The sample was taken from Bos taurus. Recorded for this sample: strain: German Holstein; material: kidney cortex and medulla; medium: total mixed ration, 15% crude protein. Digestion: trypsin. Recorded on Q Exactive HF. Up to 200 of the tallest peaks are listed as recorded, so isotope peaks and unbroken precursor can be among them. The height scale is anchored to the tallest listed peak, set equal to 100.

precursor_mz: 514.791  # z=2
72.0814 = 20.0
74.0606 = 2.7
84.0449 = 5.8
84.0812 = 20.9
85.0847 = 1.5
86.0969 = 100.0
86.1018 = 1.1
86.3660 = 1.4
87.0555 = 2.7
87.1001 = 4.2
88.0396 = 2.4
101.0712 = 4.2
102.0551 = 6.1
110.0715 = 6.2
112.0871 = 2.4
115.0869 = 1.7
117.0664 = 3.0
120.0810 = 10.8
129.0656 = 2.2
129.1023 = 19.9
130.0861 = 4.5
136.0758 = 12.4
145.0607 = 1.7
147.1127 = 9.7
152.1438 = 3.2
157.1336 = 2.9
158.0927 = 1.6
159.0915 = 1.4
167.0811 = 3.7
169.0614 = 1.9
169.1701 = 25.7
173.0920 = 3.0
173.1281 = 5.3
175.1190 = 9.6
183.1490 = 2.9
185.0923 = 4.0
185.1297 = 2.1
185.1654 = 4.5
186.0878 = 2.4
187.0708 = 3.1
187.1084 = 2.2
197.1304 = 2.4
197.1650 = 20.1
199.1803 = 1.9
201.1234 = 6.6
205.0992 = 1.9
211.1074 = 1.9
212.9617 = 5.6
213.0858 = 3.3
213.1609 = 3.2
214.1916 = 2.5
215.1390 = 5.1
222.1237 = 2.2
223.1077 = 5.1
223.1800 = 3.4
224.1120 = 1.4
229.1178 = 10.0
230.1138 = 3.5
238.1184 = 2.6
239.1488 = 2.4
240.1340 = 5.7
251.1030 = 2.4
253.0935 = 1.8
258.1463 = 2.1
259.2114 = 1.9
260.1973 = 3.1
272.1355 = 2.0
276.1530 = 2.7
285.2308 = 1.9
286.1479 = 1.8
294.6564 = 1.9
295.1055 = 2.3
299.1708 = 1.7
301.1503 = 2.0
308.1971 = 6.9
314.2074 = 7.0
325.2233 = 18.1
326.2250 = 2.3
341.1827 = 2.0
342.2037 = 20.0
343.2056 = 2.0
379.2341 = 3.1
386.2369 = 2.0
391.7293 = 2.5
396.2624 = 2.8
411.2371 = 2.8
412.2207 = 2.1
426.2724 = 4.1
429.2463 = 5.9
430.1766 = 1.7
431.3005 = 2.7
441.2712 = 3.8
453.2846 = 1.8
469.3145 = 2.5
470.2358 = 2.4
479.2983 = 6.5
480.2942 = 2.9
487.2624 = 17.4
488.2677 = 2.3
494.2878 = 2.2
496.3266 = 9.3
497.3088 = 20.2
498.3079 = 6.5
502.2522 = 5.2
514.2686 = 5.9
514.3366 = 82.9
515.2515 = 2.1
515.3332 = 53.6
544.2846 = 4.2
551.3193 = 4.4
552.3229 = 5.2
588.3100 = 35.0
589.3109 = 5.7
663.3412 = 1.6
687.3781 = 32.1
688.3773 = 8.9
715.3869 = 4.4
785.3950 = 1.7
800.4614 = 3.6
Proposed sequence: [Formyl]-TVIVTPSQR
ID confidence: high, 85%
Other possibilities: another sequence or form (very low, 15%)
Modified residues: formylation on the N-terminus; Chemical formula: C44H77N13O15; Monoisotopic mass: 1027.5662 Da; Share of listed intensity explained: 38%; Bonds covered: 5 of 8; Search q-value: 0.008; From protein: Phosphoenolpyruvate carboxykinase [GTP], mitochondrial (PCK2, F1MDS3); Species: Bos taurus; Observed mass: 1027.567 Da; Order not shown by the fragments: T1-V2, P6-Q8
Labelled peaks:
m/z 72.0814: imm(V)
m/z 74.0606: imm(T)
m/z 84.0449: imm(Q-NH3)
m/z 86.0969: imm(L/I)
m/z 101.0712: imm(Q)
m/z 102.0551: a1
m/z 112.0871: imm(R-NH3)
m/z 158.0927: y1-NH3
m/z 167.0811: internal PS-H2O
m/z 175.1190: y1
m/z 185.0923: internal PS
m/z 185.1654: internal VI-CO
m/z 201.1234: a2
m/z 211.1074: b2-H2O
m/z 213.1609: internal VI
m/z 229.1178: b2
m/z 286.1479: y2-NH3
m/z 294.6564: y5++
m/z 314.2074: a3
m/z 342.2037: b3
m/z 343.2056: b3 isotope
m/z 391.7293: y7-H2O++
m/z 441.2712: b4
m/z 470.2358: y4-NH3
m/z 487.2624: y4
m/z 488.2677: y4 isotope
m/z 588.3100: y5
m/z 589.3109: y5 isotope
m/z 687.3781: y6
m/z 688.3773: y6 isotope
m/z 800.4614: y7